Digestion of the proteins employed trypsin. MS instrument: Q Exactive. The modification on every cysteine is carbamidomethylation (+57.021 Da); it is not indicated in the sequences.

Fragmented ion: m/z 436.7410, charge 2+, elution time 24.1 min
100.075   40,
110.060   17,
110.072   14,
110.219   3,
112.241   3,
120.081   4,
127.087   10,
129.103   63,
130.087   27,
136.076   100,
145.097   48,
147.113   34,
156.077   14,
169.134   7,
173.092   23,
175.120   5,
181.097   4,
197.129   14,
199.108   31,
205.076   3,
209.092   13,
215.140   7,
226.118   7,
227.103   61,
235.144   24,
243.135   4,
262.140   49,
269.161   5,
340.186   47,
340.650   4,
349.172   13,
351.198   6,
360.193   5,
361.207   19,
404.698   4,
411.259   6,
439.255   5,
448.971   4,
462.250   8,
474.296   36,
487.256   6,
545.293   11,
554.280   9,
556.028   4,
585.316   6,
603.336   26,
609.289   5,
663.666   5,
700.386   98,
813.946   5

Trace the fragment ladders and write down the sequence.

The neutral mass calculated from the precursor m/z 436.7410 and charge 2+ is 871.467 Da.

y ladder, read from the C-terminal end, beginning with water plus a proton (19.018):
y1 147.113: +128.095 = K
y2 262.140: +115.027 = D
y3 361.207: +99.067 = V
y4 474.296: +113.089 = L/I
y5 603.336: +129.040 = E
y6 700.386: +97.050 = P
Whole peptide (MH+) minus the last y ion: 172.09 = a gap that fits A + T (order open)

Combined: {172.09}PELVDK. These steps give only the mass of each gap. L = Leu or Ile.

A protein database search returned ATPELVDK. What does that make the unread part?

- AT: calculated 172.085, observed 172.09
Its calculated mass is 871.465 Da, and the precursor gives 871.467.

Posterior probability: 99%
Fragment matches: y1-H2O (129.103), y1-NH3 (130.087), a2 (145.097), y1 (147.113), b2 (173.092), y2 (262.140), internal PEL (340.186), y3 (361.207), internal PELV (439.255), y4 (474.296), internal PELVD (554.280), y5-H2O (585.316), y5 (603.336), y6 (700.386)